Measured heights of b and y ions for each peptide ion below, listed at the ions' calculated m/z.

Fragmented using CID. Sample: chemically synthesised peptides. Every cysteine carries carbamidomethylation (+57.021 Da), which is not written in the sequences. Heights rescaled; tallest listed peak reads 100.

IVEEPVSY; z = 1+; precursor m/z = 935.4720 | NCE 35
754.40 <41>(b7) 723.32 <9>(y6) 667.37 <39>(b6)
594.28 <13>(y5) 568.30 <6>(b5) 471.24 <13>(b4)
465.23 <100>(y4) 368.18 <2>(y3) 342.20 <2>(b3)
269.11 <3>(y2)

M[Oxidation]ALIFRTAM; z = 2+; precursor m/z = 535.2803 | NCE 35
922.52 <3>(y8) 920.50 <25>(b8) 851.48 <29>(y7)
849.47 <8>(b7) 748.42 <8>(b6) 738.40 <100>(y6)
625.31 <98>(y5) 592.32 <11>(b5) 478.24 <37>(y4)
460.75 <65>(b8²⁺) 445.25 <61>(b4) 426.24 <4>(y7²⁺)
425.24 <8>(b7²⁺) 374.71 <4>(b6²⁺) 369.70 <15>(y6²⁺)
332.16 <62>(b3) 322.14 <3>(y3) 313.16 <3>(y5²⁺)
239.63 <3>(y4²⁺) 221.10 <3>(y2) 219.08 <31>(b2)

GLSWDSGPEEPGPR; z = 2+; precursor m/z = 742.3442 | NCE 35
1313.58 <4>(y12) 1226.54 <5>(y11) 1212.52 <2>(b12)
1155.50 <1>(b11) 1058.44 <48>(b10) 1040.46 <67>(y10)
929.40 <9>(b9) 925.44 <61>(y9) 838.41 <52>(y8)
781.38 <50>(y7) 713.83 <3>(y13²⁺) 703.30 <15>(b7)
684.33 <2>(y6) 657.29 <32>(y12²⁺) 646.28 <10>(b6)
613.78 <22>(y11²⁺) 559.25 <13>(b5) 555.29 <20>(y5)
444.22 <2>(b4) 426.25 <100>(y4) 329.19 <2>(y3)
272.17 <2>(y2) 258.14 <3>(b3)

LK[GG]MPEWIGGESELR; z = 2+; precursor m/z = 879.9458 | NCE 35
1584.77 <2>(b13) 1471.69 <2>(b12) 1403.66 <44>(y12)
1272.62 <100>(y11) 1255.61 <4>(b10) 1175.57 <3>(y10)
1126.57 <1>(b9) 1069.55 <4>(b8) 1046.53 <15>(y9)
1012.53 <22>(b7) 899.44 <7>(b6) 860.45 <17>(y8)
823.40 <11>(y13²⁺) 747.36 <44>(y7) 736.35 <2>(b12²⁺)
713.37 <6>(b5) 702.33 <15>(y12²⁺) 690.34 <7>(y6)
633.32 <2>(y5) 628.31 <2>(b10²⁺) 504.28 <6>(y4)
487.27 <51>(b3) 430.73 <2>(y8²⁺) 374.19 <4>(y7²⁺)
356.23 <14>(b2) 288.20 <2>(y2)

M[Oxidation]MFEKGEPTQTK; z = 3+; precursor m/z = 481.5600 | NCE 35
869.35 <10>(b7) 760.38 <10>(y7) 703.36 <3>(y6)
648.78 <20>(b11²⁺) 648.32 <23>(y11²⁺) 598.26 <3>(b10²⁺)
582.80 <100>(y10²⁺) 574.32 <87>(y5) 555.19 <7>(b4)
509.26 <17>(y9²⁺) 444.74 <10>(y8²⁺) 435.18 <70>(b7²⁺)
426.15 <17>(b3) 380.70 <3>(y7²⁺) 370.66 <3>(b6²⁺)
287.66 <57>(y5²⁺) 279.08 <13>(b2) 248.16 <3>(y2)
147.11 <3>(y1)

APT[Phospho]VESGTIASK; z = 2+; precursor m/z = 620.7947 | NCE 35
1169.54 <1>(y11) 1094.48 <6>(b11) 1072.49 <4>(y10)
1007.44 <6>(b10) 936.41 <2>(b9) 891.48 <30>(y9)
792.41 <100>(y8) 665.25 <3>(b6) 663.37 <56>(y7)
585.28 <61>(y11²⁺) 578.22 <26>(b5) 576.34 <39>(y6)
536.75 <13>(y10²⁺) 519.31 <6>(y5) 449.18 <5>(b4)
446.24 <10>(y9²⁺) 418.27 <9>(y4) 396.71 <3>(y8²⁺)
350.11 <12>(b3) 305.18 <18>(y3) 288.67 <2>(y6²⁺)
234.14 <14>(y2)

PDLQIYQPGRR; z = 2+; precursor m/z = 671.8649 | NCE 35
1168.61 <4>(b10) 858.44 <2>(b7) 776.42 <2>(y6)
730.38 <1>(b6) 623.34 <1>(y10²⁺) 567.31 <3>(b5)
565.83 <100>(y9²⁺) 509.28 <1>(y8²⁺) 485.29 <3>(y4)
454.23 <3>(b4) 326.17 <1>(b3) 213.09 <1>(b2)

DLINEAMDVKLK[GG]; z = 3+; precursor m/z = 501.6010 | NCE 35
716.43 <2>(y5) 656.33 <2>(b6) 637.84 <100>(y10²⁺)
601.40 <3>(y4) 581.30 <19>(y9²⁺) 459.76 <1>(y7²⁺)
424.24 <1>(y6²⁺) 358.72 <1>(y5²⁺) 342.20 <2>(b3)
229.12 <9>(b2)

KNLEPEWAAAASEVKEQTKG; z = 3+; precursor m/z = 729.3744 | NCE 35
1496.74 <4>(b14) 1397.67 <3>(b13) 1289.67 <3>(y13)
1268.63 <2>(b12) 1218.63 <6>(y12) 1181.59 <4>(b11)
1147.60 <7>(y11) 1110.56 <7>(b10) 1076.56 <12>(y10)
1039.52 <9>(b9) 1029.51 <100>(y19²⁺) 1005.52 <21>(y9)
991.99 <22>(b18²⁺) 972.49 <32>(y18²⁺) 968.48 <8>(b8)
941.47 <17>(b17²⁺) 918.49 <8>(y8) 915.95 <17>(y17²⁺)
897.45 <14>(b7) 877.44 <7>(b16²⁺) 851.43 <84>(y16²⁺)
812.92 <2>(b15²⁺) 802.90 <3>(y15²⁺) 789.45 <12>(y7)
748.87 <2>(b14²⁺) 738.38 <3>(y14²⁺) 711.37 <20>(b6)
699.34 <5>(b13²⁺) 690.38 <18>(y6) 645.34 <4>(y13²⁺)
634.82 <5>(b12²⁺) 609.82 <5>(y12²⁺) 591.30 <8>(b11²⁺)
582.32 <5>(b5) 574.30 <5>(y11²⁺) 562.28 <10>(y5)
555.78 <13>(b10²⁺) 538.78 <7>(y10²⁺) 520.26 <9>(b9²⁺)
503.26 <6>(y9²⁺) 485.27 <13>(b4) 484.75 <8>(b8²⁺)
449.23 <3>(b7²⁺) 433.24 <4>(y4) 395.23 <4>(y7²⁺)
356.23 <2>(b3) 305.18 <2>(y3) 243.15 <1>(b2)